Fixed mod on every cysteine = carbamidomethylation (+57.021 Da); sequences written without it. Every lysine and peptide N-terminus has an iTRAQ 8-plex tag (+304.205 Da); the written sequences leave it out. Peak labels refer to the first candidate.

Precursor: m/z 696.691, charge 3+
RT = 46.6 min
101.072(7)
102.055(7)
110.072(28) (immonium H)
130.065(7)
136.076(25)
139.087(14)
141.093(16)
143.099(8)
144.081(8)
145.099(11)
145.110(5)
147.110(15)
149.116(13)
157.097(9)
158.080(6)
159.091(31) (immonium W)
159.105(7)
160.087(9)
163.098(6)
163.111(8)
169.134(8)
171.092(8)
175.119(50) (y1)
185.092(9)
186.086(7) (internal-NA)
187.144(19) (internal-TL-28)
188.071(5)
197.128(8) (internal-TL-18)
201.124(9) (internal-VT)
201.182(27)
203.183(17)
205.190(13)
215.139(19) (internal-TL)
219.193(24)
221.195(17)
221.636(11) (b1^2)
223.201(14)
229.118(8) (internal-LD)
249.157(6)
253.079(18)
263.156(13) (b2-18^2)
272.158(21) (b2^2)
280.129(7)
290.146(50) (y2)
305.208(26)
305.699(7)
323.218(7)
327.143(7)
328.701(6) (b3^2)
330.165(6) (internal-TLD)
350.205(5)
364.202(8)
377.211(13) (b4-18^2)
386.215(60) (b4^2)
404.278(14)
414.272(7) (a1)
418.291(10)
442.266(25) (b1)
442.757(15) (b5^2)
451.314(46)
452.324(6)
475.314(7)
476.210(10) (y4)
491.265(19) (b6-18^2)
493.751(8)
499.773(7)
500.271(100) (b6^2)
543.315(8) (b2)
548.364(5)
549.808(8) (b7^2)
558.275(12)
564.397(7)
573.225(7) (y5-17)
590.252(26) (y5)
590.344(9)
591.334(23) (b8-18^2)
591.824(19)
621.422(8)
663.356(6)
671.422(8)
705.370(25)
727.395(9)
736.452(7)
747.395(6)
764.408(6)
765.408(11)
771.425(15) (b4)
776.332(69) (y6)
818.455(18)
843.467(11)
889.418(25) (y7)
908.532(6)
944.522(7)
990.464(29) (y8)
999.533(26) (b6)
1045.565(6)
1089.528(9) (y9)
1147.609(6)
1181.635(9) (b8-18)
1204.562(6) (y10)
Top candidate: HTLDLDVTIWNADDR
Confidence: almost certain
Modifications: only the fixed ones
Calculated mass: 2087.0590 Da
Bond coverage: 13 of 14
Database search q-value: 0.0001
Observed mass: 2087.051 Da
Peptide ends: one end was not made by the enzyme
Order taken from the database: A12-D13

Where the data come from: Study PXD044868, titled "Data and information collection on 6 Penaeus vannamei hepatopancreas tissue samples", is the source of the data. The sample originates from Penaeus vannamei. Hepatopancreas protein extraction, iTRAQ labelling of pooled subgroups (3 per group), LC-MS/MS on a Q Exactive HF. Conditions of this sample: material: hepatopancreas; treatment: white spot syndrome virus infection; time: 12 h post infection. The digesting enzyme was trypsin. Recorded on Q Exactive HF.